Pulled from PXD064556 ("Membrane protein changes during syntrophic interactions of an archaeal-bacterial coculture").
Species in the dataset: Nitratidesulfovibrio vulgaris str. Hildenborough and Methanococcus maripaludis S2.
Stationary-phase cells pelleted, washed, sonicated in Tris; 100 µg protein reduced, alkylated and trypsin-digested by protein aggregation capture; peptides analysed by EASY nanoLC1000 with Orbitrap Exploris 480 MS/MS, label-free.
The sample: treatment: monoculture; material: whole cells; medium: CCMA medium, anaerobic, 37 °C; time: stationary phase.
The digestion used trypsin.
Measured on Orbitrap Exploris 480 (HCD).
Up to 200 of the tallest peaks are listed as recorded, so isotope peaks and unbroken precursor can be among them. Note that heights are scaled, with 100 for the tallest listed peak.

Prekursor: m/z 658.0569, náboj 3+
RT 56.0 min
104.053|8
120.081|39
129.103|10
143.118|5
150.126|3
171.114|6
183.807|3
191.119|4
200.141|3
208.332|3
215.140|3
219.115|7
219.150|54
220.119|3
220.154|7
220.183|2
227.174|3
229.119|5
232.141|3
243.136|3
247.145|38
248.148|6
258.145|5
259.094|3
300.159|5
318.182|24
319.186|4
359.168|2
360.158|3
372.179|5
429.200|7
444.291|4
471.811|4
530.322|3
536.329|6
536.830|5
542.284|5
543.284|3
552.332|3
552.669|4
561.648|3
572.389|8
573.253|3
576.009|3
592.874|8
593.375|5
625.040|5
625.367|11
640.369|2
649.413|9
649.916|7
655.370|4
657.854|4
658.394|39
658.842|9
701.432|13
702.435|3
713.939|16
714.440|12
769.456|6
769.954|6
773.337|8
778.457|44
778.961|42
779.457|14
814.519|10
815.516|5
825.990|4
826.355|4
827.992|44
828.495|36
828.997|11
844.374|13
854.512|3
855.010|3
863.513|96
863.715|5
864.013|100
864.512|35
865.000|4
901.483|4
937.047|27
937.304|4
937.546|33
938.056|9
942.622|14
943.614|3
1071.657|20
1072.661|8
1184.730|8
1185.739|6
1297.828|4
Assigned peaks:
120.081  Imm-F
143.118  internal AV-CO
171.114  internal AV
191.119  internal FA-CO
215.140  internal EL-CO
219.115  internal FA
219.150  a2
220.119  internal FA M+1
220.154  a2 M+1
227.174  internal LI
229.119  internal VE
232.141  y2
243.136  internal EL
247.145  b2
248.148  b2 M+1
258.145  internal EK
259.094  internal EE
300.159  internal AVE
318.182  b3
319.186  b3 M+1
372.179  internal EEL
429.200  internal AVEE
444.291  y4
471.811  y8++
536.329  y9++
536.830  y9++ M+1
552.332  y14+++
552.669  y14+++ M+1
572.389  y5
576.009  y15+++
592.874  y10++
593.375  y10++ M+1
649.413  y11++
649.916  y11++ M+1
701.432  y6
702.435  y6 M+1
713.939  y12++
714.440  y12++ M+1
769.456  y13-H2O++
769.954  y13-NH3++
778.457  y13++
778.961  y13++ M+1
779.457  y13++ M+2
814.519  y7
815.516  y7 M+1
827.992  y14++
828.495  y14++ M+1
828.997  y14++ M+2
854.512  y15-H2O++
855.010  y15-H2O++ M+1
863.513  y15++
864.013  y15++ M+1
864.512  y15++ M+2
937.047  y16++
937.546  y16++ M+1
938.056  y16++ M+2
942.622  y8
1071.657  y9
1072.661  y9 M+1
1184.730  y10
1185.739  y10 M+1
1297.828  y11
Matches:
- VFAVEELIEKIEKVLRG (confidence 0.99)
Calculated mass: 1971.1405 Da
Precursor mass error: +4.3 ppm
Matched intensity: 84%
Taxon: Methanococcus maripaludis
Order taken from the database: V14-L15, R16-G17